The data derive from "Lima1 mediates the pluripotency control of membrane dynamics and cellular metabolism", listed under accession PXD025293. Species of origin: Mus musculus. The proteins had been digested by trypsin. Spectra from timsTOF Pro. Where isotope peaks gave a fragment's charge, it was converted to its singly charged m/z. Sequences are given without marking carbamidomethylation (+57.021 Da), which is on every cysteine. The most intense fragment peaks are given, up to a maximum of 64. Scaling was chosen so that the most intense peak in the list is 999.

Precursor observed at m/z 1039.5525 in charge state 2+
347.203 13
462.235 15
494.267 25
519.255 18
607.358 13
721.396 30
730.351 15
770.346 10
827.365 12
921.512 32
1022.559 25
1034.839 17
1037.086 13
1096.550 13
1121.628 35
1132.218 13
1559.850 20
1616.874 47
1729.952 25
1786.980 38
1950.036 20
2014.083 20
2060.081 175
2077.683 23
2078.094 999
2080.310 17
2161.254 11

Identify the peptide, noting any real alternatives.
- QYGLGPNGGIVTSLNLFATR [confident, 99%]

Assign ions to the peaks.
347.20	y3
494.27	y4
607.36	y5
721.40	y6
921.51	y8
1022.56	y9
1121.63	y10
1559.85	y15
1616.87	y16
1729.95	y17
1786.98	y18
1950.04	y19
462.24	b4
519.26	b5
730.35	b7
770.35	b8-NH3
827.37	b9-NH3
2078.09	precursor

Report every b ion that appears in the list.
b4, b5 and b7.

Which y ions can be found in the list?
y3, y4, y5, y6, y8, y9, y10, y15, y16, y17, y18 and y19.

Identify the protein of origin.
GPN-loop GTPase 1 (Gpn1, Q8VCE2), residues 82 to 101.